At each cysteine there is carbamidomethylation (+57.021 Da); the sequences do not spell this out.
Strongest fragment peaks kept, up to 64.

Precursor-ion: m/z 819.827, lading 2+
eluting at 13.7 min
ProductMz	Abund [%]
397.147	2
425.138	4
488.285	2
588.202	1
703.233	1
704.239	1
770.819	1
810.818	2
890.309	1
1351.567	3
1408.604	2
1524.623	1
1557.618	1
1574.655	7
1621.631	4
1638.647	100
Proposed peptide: DDGHYDWM[Oxidation]DLNGGK
Certainty: probable
Modified residues: oxidation on M8
Chemical formula: C69H95N19O26S
Intensity explained: 87%
Protein's organism: Saccharomyces cerevisiae
Measured neutral mass: 1637.639 Da
Fragment annotation: 397.147 a4, 425.138 b4, 488.285 y5, 588.202 b5, 703.233 b6, 810.818 precursor-H2O^2, 1351.567 y11, 1408.604 y12, 1638.647 precursor

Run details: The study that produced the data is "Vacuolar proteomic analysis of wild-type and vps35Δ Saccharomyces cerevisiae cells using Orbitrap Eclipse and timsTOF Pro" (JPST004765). The specimen is from Saccharomyces cerevisiae. The sample: strain: BY4741; material: isolated vacuoles; genotype: wild type; time: stationary phase. The digest was prepared with trypsin.